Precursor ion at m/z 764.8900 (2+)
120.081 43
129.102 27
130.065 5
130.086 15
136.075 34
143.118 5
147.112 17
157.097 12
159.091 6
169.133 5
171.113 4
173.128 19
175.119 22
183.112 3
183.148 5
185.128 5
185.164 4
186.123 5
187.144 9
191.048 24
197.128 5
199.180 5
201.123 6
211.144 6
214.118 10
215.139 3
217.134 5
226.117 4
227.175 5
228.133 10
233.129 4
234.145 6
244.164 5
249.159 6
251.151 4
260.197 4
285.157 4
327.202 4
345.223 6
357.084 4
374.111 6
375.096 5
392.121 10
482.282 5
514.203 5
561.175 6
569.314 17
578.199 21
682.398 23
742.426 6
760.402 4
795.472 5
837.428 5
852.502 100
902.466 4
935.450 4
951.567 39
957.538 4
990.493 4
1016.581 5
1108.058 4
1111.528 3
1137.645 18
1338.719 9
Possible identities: {"[Carbamyl]-M[Oxidation]SNWVGILSHGLR": "high"}
Molecular formula: C66H105N21O19S
Calculated mass: 1527.7616 Da
Matched intensity: 60%
Bonds covered: 10 of 12
Protein match: Poly [ADP-ribose] polymerase 2 (PARP2, Q9UGN5)
Protein positions: 432-444
Neutral mass: 1527.765 Da
Peaks accounted for: 129.102: int(VG-CO), 143.118: int(GI-CO), 157.097: int(VG), 159.091: W immonium, 171.113: int(GI), 173.128: int(LS-CO), 175.119: y1, 183.112: int(LS-H2O), 191.048: b1, 199.180: int(IL-CO), 201.123: int(LS), 227.175: int(IL), 345.223: y3, 374.111: b3-H2O, 375.096: b3-NH3, 392.121: b3, 482.282: y4, 514.203: b4-CH4SO, 561.175: b4-NH3, 569.314: y5, 578.199: b4, 682.398: y6, 795.472: y7, 852.502: y8, 951.567: y9, 1137.645: y10, 1338.719: y12

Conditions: Species of origin: Homo sapiens. The sample: run type: fraction series; strain: HEK293; material: cells; dose: 1 mg peptide; fraction: 06. The peptides result from digestion with trypsin. Fragmentation used: HCD.